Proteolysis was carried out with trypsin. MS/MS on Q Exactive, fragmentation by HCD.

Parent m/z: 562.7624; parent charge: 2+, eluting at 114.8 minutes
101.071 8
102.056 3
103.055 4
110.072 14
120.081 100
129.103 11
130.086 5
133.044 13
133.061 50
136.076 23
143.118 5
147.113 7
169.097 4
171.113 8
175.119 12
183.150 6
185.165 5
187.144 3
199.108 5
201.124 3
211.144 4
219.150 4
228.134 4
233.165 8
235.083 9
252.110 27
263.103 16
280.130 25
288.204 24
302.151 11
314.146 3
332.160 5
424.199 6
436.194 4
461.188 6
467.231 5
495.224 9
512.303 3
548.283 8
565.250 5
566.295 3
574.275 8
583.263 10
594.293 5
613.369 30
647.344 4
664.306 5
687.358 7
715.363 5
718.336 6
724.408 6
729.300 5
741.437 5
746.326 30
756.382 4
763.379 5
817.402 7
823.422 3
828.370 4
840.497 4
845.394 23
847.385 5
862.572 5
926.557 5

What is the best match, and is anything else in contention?
1) NHPSFYVFN	99%

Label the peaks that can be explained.
110.072 -> immonium H | 120.081 -> immonium F | 133.061 -> y1 | 136.076 -> immonium Y | 235.083 -> b2-NH3 | 252.110 -> b2 | 263.103 -> y2-NH3 | 280.130 -> y2 | 332.160 -> PSF internal | 436.194 -> b4 | 495.224 -> PSFY internal | 565.250 -> b5-H2O | 583.263 -> b5 | 594.293 -> PSFYV internal | 718.336 -> a6 | 729.300 -> b6-NH3 | 746.326 -> b6 | 817.402 -> a7 | 828.370 -> b7-NH3 | 845.394 -> b7

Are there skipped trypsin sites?
None.

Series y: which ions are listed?
y1 and y2.

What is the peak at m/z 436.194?
For m/z 436.194, the assignment is b4: the first 4 residues (NHPS), charge 1+.